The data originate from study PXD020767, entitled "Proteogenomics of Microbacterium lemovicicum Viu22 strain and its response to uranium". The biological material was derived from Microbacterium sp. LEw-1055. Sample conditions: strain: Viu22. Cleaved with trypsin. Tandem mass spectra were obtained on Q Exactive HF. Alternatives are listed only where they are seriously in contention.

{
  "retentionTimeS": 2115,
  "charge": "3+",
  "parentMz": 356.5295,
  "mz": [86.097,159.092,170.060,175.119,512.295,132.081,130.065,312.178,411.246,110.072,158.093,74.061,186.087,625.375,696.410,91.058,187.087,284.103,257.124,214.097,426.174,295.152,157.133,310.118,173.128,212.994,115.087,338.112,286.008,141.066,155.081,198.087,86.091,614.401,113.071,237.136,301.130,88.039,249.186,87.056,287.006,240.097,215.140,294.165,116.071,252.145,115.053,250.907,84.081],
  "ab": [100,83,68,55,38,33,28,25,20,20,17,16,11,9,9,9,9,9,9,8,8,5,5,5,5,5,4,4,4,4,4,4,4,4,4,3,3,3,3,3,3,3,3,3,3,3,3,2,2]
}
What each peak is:
175.12,y1
312.18,y2
411.25,y3
512.30,y4
625.38,y5
696.41,y6
301.13,b2
158.09,y1-NH3
294.17,y2-H2O
295.15,y2-NH3
284.10,b2-NH3
426.17,b4-NH3
186.09,internal NA
215.14,internal IT
237.14,internal VH
257.12,internal NAA
74.06,Imm-T
86.10,Imm-L/I
87.06,Imm-N
110.07,Imm-H
159.09,Imm-W
What it could be:
- WNAAITVHR, 99%
Modifications: none
Molecular formula: C48H74N16O12
Mass error: -0.5 ppm
Explained intensity: 66%
Bond coverage: 7 of 8
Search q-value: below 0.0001
Residues whose order the peaks leave open: W1-N2